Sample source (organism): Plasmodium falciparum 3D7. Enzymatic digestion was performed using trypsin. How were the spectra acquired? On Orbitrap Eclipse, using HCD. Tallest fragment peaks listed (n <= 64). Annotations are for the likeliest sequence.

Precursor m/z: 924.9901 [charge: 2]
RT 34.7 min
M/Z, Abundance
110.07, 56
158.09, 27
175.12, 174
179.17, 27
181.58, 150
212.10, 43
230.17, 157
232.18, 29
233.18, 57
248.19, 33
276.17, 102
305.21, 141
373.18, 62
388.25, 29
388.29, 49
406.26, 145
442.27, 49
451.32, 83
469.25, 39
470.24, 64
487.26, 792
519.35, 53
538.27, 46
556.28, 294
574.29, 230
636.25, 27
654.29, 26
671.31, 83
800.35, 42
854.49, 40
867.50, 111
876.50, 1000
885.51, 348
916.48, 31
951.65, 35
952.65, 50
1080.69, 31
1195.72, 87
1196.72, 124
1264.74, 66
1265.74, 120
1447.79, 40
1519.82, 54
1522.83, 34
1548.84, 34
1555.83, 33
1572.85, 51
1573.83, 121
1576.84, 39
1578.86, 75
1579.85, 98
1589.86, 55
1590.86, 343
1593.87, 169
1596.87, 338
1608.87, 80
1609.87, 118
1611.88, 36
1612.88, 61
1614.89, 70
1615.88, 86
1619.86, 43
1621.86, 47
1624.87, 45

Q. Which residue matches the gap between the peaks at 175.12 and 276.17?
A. It works out to 101.05, which fits threonine (T) (residue mass 101.05).

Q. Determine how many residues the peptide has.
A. 10 amino acid residues.

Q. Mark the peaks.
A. 487.26 = y4, 556.28 = y5-H3PO4, 175.12 = y1, 406.26 = b1, 305.21 = cleaved tag, 1196.72 = b5 M+1, 276.17 = y2, 1195.72 = b5, 671.31 = y6-H3PO4, 1264.74 = b6-H3PO4, 470.24 = y4-NH3, 373.18 = y3-NH3, 519.35 = b2, 800.35 = y7-H3PO4, 469.25 = y4-H2O, 951.65 = b3, 916.48 = precursor-NH3²⁺, 1080.69 = b4, 158.09 = y1-NH3, 636.25 = y5-H2O

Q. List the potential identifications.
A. [TMTpro]-TIK[TMTpro]EDS[Phospho]PNTR
Estimated confidence: 99%